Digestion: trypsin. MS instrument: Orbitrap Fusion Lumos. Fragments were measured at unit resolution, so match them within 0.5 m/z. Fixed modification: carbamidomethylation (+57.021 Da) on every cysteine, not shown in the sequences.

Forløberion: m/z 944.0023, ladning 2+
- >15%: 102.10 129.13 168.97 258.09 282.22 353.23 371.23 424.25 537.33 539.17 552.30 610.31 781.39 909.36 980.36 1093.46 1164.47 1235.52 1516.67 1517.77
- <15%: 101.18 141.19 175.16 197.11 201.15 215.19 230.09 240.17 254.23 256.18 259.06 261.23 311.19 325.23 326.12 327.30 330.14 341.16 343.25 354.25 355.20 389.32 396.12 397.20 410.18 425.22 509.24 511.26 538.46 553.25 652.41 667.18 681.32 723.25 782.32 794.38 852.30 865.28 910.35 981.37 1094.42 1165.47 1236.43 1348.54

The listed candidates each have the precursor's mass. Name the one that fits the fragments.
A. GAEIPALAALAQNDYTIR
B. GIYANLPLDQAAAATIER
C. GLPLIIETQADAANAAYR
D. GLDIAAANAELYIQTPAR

GAEIPALAALAQNDYTIR, option A. Matching b and y ions: 19 for A, 1 for B, 1 for C and 2 for D.

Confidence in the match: high
Peak labels: 101.18 a(2), 129.13 b(2), 175.16 y(1), 230.09 a(3), 240.17 b(3)-H2O, 258.09 b(3), 343.25 a(4), 353.23 b(4)-H2O, 354.25 b(4)-H2O 13C, 371.23 b(4), 389.32 y(3), 511.26 a(6), 539.17 b(6), 552.30 y(4), 553.25 y(4) 13C, 652.41 b(7), 667.18 y(5), 723.25 b(8), 781.39 y(6), 782.32 y(6) 13C, 794.38 b(9), 909.36 y(7), 910.35 y(7) 13C, 980.36 y(8), 981.37 y(8) 13C, 1093.46 y(9), 1094.42 y(9) 13C, 1164.47 y(10), 1165.47 y(10) 13C, 1235.52 y(11), 1236.43 y(11) 13C, 1348.54 y(12), 1516.67 y(14), 1517.77 y(14) 13C